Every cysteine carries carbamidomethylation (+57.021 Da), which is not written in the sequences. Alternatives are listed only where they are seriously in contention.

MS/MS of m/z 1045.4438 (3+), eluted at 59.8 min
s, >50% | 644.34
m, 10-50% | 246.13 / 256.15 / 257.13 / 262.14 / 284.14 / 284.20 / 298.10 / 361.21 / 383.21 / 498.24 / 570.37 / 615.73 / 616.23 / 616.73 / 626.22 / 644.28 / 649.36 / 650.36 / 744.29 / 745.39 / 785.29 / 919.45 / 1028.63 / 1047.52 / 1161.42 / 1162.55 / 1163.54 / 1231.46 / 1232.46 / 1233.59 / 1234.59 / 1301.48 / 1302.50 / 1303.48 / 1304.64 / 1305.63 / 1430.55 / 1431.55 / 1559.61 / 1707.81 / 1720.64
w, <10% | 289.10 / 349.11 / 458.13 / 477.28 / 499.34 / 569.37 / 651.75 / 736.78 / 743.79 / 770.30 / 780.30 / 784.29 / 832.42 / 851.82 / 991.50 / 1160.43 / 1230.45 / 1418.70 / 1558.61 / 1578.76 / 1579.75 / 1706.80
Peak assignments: y5 = 644.34, y10 = 1047.52, y12 isotope = 1234.59, y2 = 262.14, y8 = 919.45, y12 = 1233.59, y11 isotope = 1163.54, y11 = 1162.55, y3 = 361.21, y6 = 745.39, b11 2nd isotope = 1232.46, b5 = 626.22, int PWVD = 498.24, int NAA = 257.13, b11^2 = 615.73, int PWV = 383.21, b11 isotope = 1231.46, b12 = 1301.48, b2 = 298.10, b3 = 458.13, b11 = 1230.45, b7 = 784.29, y7 = 832.42, b14^2 = 743.79, int GAC = 289.10, b15-H2O^2 = 770.30
Best hit: HCCPAGTTCNAAQGACIAADGASSTPWVDK
ID confidence: confident
Also possible: none
Mods: only the fixed ones; Mass error: -0.5 ppm; Intensity explained: 50%; Bond coverage: 16 of 29; Protein match: Granulins domain-containing protein (CHLRE_05g247851v5, A8I5R9); Location: 406-435; Precursor neutral mass: 3133.310 Da; Stretches of unproven order: H1-C2, P4-A5, G6-T7, T8-A11, Q13-G14, A15-A18, G21-A22, P26-W27, D29-K30

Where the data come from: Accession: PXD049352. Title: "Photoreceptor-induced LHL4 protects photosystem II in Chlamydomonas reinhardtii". organism=Chlamydomonas reinhardtii. Digestion of the proteins employed trypsin. The mass spectrometer was Orbitrap Exploris 480.